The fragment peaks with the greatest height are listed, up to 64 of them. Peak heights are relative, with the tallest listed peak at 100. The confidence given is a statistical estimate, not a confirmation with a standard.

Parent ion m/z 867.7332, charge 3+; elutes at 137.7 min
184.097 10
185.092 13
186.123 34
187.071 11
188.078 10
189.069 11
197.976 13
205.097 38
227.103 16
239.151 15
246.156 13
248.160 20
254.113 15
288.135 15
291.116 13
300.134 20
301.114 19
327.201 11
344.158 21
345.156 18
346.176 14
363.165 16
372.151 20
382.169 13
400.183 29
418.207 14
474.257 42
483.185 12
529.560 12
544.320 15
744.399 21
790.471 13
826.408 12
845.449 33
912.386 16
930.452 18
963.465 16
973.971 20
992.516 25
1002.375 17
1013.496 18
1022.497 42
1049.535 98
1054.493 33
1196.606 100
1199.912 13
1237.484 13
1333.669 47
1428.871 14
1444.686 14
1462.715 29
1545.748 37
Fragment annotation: 205.097 (b2); 246.156 (y2); 400.183 (PSSQ internal); 544.320 (y5); 744.399 (y7); 845.449 (y8); 992.516 (y9); 1022.497 (y19-CH4SO^2+); 1049.535 (y10); 1054.493 (y19^2+); 1196.606 (y11); 1333.669 (y12); 1444.686 (y13-H2O); 1462.715 (y13); 1545.748 (y14-CH4SO)
Leading candidate: FGMSAPSSQVM[Oxidation]EHFGFTAENIAAR [fairly confident]
Modified residues: oxidation on M11
Molecular formula: C113H169N31O36S2
Precursor error: -0.4 ppm
Matched intensity: 49%
Cleavages seen: 11 of 23
From protein: Transketolase (tkt, Q8KBB9)
Position in protein: 657-680
Species: Chlorobaculum tepidum
Neutral mass: 2600.178 Da
Order not fixed by the main ion series: F1-G2, M3-A5, P6-M11, A18-E19, N20-A22, A23-R24

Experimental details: Biological source: Chlorobaculum tepidum TLS. Recorded for this sample: material: whole cell lysate; time: 40 hours post incubation. Protease for the digest: trypsin. Fragmentation | HCD.